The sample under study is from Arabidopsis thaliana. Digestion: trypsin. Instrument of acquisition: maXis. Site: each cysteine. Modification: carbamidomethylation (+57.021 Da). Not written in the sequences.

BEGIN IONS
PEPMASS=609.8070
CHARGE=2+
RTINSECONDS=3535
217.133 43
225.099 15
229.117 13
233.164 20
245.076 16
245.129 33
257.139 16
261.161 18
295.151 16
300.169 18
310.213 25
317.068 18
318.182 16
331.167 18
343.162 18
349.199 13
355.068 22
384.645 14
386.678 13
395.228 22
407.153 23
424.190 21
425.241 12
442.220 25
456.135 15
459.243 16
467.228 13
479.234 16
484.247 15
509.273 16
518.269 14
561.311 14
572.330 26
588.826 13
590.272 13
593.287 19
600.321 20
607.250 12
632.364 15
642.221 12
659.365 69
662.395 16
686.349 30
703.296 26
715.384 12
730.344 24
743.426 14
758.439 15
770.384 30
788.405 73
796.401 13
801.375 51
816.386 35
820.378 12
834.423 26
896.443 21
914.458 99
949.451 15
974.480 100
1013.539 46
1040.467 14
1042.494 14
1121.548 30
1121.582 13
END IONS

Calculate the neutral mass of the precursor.
The value is 1217.599 Da, the product of (m/z − 1.00728) and 2.

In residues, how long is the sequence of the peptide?
A total of 9 residues.

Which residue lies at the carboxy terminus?
R (arginine).

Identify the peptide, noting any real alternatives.
PFWESIFHR, confident, 99%

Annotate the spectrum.
* 459.243 = y3 +FHR
* 572.330 = y4 +I
* 659.365 = y5 +S
* 788.405 = y6 +E
* 974.480 = y7 +W
* 1121.548 = y8 +F
* 245.129 = b2 +PF
* 295.151 = y2-NH3
* 442.220 = y3-NH3
* 770.384 = y6-H2O
* 479.234 = y7-NH3(2+)
* 217.133 = a2

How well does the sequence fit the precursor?
Calculation gives m/z 609.8064, hence an error of +1.0 ppm.

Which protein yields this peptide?
Brefeldin A-inhibited guanine nucleotide-exchange protein 5 (BIG5, F4IXW2), residues 1272 to 1280 (not unique: other genes encoding it, 4).

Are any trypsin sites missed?
Zero.